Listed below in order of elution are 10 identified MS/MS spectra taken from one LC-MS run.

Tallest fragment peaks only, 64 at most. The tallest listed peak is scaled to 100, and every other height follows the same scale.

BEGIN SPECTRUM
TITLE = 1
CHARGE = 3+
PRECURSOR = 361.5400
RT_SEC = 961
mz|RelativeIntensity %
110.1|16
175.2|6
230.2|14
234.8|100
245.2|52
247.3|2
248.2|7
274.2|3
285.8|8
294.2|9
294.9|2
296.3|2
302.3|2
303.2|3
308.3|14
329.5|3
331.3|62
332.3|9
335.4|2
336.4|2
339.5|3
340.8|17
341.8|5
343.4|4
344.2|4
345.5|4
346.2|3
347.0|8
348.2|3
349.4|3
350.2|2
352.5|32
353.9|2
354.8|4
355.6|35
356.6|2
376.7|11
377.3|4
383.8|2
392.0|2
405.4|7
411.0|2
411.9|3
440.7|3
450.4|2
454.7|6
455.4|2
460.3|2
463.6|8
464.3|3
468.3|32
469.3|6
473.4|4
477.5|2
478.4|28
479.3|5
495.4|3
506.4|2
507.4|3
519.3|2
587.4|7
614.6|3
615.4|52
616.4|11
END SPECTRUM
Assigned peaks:
110.1,imm. H
175.2,y1
234.8,y4++
274.2,y2
308.3,b3++
331.3,y3 or b1
355.6,parent-H2O+++
376.7,y6++ or b4++
450.4,a2
468.3,y4
469.3,y4 iso1
478.4,b2
479.3,b2 iso1
587.4,a3
615.4,b3
616.4,b3 iso1
Matches:
- (tmt)-TFHHGVR, confident

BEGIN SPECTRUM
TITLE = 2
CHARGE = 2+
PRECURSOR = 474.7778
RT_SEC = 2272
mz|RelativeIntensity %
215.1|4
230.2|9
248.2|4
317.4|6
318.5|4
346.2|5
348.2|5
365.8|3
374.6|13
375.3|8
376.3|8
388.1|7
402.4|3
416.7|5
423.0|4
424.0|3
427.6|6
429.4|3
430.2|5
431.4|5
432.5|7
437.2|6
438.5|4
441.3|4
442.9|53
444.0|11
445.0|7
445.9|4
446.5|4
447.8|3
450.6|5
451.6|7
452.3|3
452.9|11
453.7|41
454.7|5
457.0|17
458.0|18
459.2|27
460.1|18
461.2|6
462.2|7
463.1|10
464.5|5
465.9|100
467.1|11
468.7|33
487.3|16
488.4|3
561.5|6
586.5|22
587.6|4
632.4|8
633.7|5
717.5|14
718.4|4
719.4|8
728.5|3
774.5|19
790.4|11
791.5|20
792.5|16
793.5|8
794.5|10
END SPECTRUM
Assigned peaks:
215.1,y2-NH3
346.2,y3-NH3
462.2,y4
465.9,parent-H2O++
487.3,b3
488.4,b3 iso1
561.5,y5
586.5,b4
587.6,b4 iso1
632.4,y6
717.5,b5
718.4,b5 iso1
774.5,b6
Matches:
- (tmt)-SAVVMGR, confident

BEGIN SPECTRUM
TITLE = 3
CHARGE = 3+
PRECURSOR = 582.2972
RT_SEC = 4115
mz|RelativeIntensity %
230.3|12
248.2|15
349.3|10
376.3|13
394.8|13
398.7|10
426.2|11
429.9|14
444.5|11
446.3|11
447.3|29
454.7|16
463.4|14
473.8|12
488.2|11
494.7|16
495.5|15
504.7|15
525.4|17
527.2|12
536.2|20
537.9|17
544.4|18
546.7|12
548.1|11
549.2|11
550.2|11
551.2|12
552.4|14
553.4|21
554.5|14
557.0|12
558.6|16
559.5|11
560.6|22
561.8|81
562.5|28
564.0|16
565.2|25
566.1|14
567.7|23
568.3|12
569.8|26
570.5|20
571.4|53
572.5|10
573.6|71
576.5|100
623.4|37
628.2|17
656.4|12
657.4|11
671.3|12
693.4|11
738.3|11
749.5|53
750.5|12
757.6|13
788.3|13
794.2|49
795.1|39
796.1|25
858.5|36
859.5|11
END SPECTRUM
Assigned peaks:
426.2,y3
429.9,y7++
444.5,b7++
525.4,y4
576.5,parent-H2O+++
656.4,y5
757.6,y6
788.3,b6
858.5,y7
859.5,y7 iso1
Matches:
- (tmt)-GAVGNC(cam)VTTMVHNR, probable

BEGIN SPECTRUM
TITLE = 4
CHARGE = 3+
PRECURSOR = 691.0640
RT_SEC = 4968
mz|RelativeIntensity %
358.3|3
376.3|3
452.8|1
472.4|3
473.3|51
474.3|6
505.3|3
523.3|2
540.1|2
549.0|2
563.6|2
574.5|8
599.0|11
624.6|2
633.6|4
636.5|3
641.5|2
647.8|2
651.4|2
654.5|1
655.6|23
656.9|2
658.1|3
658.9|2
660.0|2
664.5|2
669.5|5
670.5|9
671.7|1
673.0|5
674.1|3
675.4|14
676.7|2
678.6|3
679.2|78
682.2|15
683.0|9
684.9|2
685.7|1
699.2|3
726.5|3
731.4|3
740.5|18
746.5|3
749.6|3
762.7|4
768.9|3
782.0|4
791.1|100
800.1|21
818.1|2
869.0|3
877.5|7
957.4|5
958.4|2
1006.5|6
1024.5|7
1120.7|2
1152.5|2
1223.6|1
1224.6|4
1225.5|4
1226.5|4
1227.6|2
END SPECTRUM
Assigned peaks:
358.3,y1-H2O
376.3,y1
473.3,y2
474.3,y2 iso1
574.5,y3
599.0,b11++
655.6,b12++
675.4,y4
740.5,b14-H2O++
762.7,y5
791.1,b15-H2O++
800.1,b15++
957.4,b8
958.4,b8 iso1
Matches:
- (tmt)-EVVQGSGAPAALSTTPK(tmt), probable

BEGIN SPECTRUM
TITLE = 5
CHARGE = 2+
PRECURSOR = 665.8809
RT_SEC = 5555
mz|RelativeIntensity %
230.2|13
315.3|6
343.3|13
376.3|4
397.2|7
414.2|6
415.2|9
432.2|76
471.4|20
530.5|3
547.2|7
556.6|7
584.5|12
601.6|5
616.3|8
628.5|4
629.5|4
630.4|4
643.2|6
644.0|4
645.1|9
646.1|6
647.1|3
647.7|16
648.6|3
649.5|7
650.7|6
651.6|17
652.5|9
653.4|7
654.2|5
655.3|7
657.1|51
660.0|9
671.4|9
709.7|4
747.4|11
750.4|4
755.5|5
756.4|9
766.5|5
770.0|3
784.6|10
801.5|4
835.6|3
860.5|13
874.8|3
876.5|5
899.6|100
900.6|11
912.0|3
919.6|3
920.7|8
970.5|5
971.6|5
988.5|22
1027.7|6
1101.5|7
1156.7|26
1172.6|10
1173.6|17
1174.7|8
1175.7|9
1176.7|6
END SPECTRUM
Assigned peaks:
315.3,a1
343.3,b1
414.2,y3-H2O
415.2,y3-NH3
432.2,y3
471.4,b2
584.5,b3
657.1,parent-H2O++
671.4,b4
747.4,y6
766.5,b5-H2O
784.6,b5
860.5,y7
899.6,b6
900.6,b6 iso1
970.5,y8-H2O
988.5,y8
1027.7,b7
1156.7,b8
Matches:
- (tmt)-LQISLDQER, confident

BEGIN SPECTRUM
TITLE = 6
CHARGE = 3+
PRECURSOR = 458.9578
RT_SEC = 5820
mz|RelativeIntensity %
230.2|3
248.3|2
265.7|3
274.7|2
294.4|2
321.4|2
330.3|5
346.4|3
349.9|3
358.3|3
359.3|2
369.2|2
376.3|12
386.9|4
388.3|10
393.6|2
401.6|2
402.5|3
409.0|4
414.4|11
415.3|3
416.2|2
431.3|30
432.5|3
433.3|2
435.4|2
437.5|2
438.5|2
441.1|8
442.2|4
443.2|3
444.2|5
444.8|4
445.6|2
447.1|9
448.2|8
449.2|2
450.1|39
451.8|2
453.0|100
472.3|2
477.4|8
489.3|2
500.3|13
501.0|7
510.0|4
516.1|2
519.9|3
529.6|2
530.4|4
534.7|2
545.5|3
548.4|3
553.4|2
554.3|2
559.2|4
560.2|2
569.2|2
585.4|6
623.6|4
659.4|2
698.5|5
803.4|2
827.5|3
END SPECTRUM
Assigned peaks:
358.3,y1-H2O
376.3,y1
414.4,b5++
441.1,b6-H2O++
450.1,b6++
453.0,parent-H2O+++
477.4,y2
530.4,y3-H2O
548.4,y3
585.4,b3
698.5,b4
827.5,b5
Matches:
- (tmt)-EIIIEATK(tmt), confident

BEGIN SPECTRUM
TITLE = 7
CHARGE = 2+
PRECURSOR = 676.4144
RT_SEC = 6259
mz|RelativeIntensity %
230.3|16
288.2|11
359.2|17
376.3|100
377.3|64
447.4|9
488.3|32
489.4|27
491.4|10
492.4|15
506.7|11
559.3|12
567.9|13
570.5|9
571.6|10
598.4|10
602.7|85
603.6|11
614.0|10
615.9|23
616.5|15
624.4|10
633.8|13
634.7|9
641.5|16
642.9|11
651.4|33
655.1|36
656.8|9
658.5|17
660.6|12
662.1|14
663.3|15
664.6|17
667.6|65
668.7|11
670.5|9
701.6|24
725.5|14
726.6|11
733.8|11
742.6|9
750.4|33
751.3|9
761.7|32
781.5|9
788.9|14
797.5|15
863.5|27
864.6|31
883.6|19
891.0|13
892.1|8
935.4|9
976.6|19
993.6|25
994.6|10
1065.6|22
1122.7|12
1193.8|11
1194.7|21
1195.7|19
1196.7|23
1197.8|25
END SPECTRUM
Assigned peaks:
359.2,b1
376.3,y1
488.3,b2
489.4,y2
651.4,b3
667.6,parent-H2O++
701.6,y4
750.4,b4
751.3,b4 iso1
863.5,b5
864.6,y5
976.6,b6
993.6,y6
994.6,y6 iso1
Matches:
- (tmt)-EEYVLLK(tmt), confident

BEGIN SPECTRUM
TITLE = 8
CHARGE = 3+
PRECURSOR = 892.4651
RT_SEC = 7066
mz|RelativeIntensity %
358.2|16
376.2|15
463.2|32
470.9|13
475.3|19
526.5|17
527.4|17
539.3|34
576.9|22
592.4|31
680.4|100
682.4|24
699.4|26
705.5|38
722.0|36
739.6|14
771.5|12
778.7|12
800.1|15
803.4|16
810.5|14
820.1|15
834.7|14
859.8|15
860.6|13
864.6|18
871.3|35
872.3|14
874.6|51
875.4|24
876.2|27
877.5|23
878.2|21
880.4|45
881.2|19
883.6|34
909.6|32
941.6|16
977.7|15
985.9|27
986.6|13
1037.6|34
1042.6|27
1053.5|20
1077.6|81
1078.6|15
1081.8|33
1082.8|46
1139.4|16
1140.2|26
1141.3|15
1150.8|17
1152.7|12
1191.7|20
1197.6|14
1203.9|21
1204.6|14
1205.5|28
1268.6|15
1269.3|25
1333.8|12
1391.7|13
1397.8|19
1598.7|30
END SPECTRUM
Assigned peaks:
358.2,b1
376.2,y1
463.2,y2
526.5,b3
539.3,y8++
592.4,y3
682.4,b5
699.4,b13++
705.5,y4
800.1,b15++
810.5,b7
820.1,y13++
909.6,y6
985.9,b19++
1037.6,b10
1042.6,b20++
1077.6,y8
1078.6,y8 iso1
1150.8,b22++ or y22-H2O++
1191.7,y9
1197.6,b11
1268.6,b12
1397.8,b13
1598.7,b15
Matches:
- (tmt)-QPAGVGAGGLC(cam)AESNPAGFLESK(tmt), confident

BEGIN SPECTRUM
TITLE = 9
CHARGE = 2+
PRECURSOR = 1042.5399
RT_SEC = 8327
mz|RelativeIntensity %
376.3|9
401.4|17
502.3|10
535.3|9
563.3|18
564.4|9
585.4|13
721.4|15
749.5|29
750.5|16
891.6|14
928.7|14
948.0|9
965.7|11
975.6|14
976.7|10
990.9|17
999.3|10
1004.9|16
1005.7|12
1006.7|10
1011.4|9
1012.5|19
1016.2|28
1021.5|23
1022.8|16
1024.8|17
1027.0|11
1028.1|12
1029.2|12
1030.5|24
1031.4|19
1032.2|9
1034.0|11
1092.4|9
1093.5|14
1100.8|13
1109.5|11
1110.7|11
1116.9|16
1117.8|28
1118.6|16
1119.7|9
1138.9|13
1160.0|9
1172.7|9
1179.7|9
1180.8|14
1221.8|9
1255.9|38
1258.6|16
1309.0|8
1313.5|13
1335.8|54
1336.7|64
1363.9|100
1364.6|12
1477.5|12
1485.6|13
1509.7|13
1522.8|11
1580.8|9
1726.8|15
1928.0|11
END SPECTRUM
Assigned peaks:
376.3,y1
535.3,a3
563.3,b3
564.4,b3 iso1
721.4,a4
749.5,b4
750.5,b4 iso1
891.6,y6
975.6,b6
976.7,b6 iso1
1109.5,y8
1335.8,y10
Matches:
- (tmt)-EGFWPEAFSEVAEK(tmt), probable

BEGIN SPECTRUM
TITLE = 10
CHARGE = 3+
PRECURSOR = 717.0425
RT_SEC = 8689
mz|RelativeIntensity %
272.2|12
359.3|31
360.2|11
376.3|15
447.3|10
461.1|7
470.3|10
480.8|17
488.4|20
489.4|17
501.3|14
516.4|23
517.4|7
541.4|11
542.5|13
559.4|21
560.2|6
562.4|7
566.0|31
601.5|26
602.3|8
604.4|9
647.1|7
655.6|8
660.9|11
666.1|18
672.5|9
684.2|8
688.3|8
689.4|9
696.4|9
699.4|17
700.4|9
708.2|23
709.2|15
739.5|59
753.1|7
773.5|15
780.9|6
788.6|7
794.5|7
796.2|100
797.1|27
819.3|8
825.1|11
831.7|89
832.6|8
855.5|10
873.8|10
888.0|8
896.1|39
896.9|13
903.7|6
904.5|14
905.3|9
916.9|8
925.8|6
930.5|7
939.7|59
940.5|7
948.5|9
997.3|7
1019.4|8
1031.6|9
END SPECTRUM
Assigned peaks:
272.2,y2
359.3,y3
360.2,y3 iso1
470.3,y4-H2O
488.4,y4
541.4,y5-H2O
559.4,y5
566.0,b9++
601.5,b10++
604.4,b3
666.1,b11++
672.5,y6
739.5,b12++
773.5,y15++
796.2,b13++
831.7,b14++
896.1,b15++
939.7,b16++
948.5,y8
1031.6,b8
Matches:
- (tmt)-LTC(cam)EGAVAVAEFIAESPR, confident

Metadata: Species: Homo sapiens. Protein digestion was performed with trypsin. The mass spectrometer used was Orbitrap Fusion Lumos, with CID as the fragmentation method. Fragment tolerance: 0.5 m/z.